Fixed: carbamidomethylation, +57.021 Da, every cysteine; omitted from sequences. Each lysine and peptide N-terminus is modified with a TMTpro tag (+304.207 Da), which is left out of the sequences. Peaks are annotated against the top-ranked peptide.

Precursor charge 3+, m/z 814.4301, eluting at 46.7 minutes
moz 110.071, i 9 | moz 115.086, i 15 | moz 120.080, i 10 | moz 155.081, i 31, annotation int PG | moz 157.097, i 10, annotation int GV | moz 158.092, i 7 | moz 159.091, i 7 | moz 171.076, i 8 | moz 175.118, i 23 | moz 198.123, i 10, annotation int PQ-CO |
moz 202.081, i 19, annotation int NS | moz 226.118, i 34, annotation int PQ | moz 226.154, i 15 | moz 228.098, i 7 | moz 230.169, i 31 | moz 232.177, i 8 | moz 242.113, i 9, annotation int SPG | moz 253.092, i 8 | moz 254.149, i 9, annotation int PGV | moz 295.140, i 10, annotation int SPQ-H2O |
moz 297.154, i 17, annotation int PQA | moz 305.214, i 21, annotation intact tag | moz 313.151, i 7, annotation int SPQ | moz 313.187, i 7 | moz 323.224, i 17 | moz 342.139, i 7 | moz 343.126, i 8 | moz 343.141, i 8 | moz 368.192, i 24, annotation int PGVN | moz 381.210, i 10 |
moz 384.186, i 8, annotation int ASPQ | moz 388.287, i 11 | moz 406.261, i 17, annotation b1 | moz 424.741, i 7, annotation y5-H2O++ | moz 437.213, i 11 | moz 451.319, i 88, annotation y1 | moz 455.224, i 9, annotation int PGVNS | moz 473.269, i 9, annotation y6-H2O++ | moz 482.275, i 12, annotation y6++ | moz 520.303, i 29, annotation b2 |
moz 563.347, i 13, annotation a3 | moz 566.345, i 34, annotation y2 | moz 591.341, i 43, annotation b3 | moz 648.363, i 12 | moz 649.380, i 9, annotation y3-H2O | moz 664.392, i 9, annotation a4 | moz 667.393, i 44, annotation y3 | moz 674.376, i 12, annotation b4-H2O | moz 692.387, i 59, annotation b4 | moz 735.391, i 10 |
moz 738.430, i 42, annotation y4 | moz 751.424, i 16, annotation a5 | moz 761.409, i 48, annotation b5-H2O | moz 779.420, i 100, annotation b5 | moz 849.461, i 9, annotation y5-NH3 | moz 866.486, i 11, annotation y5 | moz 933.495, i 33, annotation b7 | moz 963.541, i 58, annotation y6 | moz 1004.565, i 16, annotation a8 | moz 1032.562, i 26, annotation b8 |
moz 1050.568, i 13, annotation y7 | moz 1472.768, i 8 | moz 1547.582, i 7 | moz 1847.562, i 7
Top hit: TNATSPGVNSSASPQATDK
Match probability: 99%
Modified residues: only the fixed ones
Formula: C89[13C]14H171N25[15N]4O38
Precursor error: -0.3 ppm
Share of listed intensity explained: 78%
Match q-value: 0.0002
From protein: SLIT-ROBO Rho GTPase-activating protein 2 (Srgap2, Q91Z67)
Species: Mus musculus
Residues whose order the peaks leave open: P6-G7, N9-A12

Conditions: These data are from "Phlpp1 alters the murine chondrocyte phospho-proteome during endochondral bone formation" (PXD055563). Taxonomy: Mus musculus. Recorded for this sample: material: chondrocytes; extract: total protein (unenriched); fraction: 11. Proteolysis: trypsin. Acquisition was done on Orbitrap Fusion Lumos.